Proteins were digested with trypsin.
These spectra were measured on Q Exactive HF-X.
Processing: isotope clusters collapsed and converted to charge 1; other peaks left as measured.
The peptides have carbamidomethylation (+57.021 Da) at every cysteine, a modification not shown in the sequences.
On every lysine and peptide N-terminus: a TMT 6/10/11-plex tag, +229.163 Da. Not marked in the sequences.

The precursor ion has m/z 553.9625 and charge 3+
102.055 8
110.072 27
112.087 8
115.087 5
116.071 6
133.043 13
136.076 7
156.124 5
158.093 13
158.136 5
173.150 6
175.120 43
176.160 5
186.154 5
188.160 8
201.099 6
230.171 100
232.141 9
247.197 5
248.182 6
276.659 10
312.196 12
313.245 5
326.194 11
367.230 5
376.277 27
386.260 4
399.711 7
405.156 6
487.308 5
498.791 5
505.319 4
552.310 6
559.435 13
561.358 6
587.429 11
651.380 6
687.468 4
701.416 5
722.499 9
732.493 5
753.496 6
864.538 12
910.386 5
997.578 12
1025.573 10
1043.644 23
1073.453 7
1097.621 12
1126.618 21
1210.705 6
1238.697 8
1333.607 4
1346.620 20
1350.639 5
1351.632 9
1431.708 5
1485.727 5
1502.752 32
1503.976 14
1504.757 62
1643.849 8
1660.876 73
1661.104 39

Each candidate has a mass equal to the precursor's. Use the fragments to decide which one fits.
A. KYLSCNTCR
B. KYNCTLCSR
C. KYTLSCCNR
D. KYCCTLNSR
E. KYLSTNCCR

B fits best. b and y ions matched in the spectrum: 4 for A, 6 for B, 4 for C, 4 for D and 4 for E.

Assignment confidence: 99%
Ion assignments: 112.087 [imm R-NH3], 133.043 [imm C(cam)], 136.076 [imm Y], 158.093 [y1-NH3], 175.120 [y1], 230.171 [intact tag], 405.156 [y3-NH3], 559.435 [a1], 587.429 [b1], 722.499 [a2], 864.538 [b3], 910.386 [y7], 1073.453 [y8], 1210.705 [a6], 1238.697 [b6]